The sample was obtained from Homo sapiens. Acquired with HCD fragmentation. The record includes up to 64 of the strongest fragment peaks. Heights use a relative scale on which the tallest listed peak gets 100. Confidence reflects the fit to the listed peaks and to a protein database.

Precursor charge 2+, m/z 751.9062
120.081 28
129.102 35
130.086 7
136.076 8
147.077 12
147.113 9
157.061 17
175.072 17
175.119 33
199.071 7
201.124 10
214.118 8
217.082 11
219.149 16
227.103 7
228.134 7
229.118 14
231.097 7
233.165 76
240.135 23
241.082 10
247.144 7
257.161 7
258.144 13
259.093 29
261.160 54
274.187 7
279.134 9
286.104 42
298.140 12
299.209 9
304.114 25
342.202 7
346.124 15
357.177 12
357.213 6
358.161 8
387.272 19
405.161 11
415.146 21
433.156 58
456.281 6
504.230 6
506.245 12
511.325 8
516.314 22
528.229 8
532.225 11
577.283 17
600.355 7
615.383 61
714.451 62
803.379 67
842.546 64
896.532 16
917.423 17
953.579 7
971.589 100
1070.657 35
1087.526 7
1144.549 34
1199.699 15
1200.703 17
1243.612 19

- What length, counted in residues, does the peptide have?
  A total of 13 residues.

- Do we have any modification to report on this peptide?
  No, none.

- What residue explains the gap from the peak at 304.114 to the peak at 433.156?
  The residue matching the gap of 129.042 is glutamate (E), residue mass 129.043.

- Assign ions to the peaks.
  y(1) +R at 175.119, y(2) +V at 274.187, y(3) +I at 387.272, y(4) +E at 516.314, y(5) +V at 615.383, y(6) +V at 714.451, y(7) +K at 842.546, y(8) +E at 971.589, y(9) +V at 1070.657, y(10) +E at 1199.699, y(10)^2 at 600.355, b(2) +SS at 175.072, b(3) +E at 304.114, b(4) +E at 433.156, b(5) +V at 532.225, y(2)-NH3 at 257.161, y(8)-H2O at 953.579, b(2)-H2O at 157.061, b(3)-H2O at 286.104, b(4)-H2O at 415.146, a(2) at 147.077, a(4) at 405.161, a(5) at 504.230, internal-SE-H2O at 199.071, internal-EV-CO at 201.124, internal-SE at 217.082, internal-EV at 229.118, internal-EE-CO at 231.097, internal-EK-H2O at 240.135, internal-EE-H2O at 241.082, internal-EK at 258.144, internal-EE at 259.093, internal-VEI at 342.202, internal-SEE at 346.124, internal-VEK at 357.213, internal-EEV at 358.161, internal-VEKV at 456.281, y(10) iso1 at 1200.703

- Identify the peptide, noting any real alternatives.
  {"SSEEVEKVVEIVR": 0.99}

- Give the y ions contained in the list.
  y1, y2, y3, y4, y5, y6, y7, y8, y9 and y10.

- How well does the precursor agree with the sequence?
  Theoretical m/z 751.9067; mass error -0.6 ppm.

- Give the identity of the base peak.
  m/z 971.589 is identified as y(8), representing the last 8 residues (EKVVEIVR), charge 1+.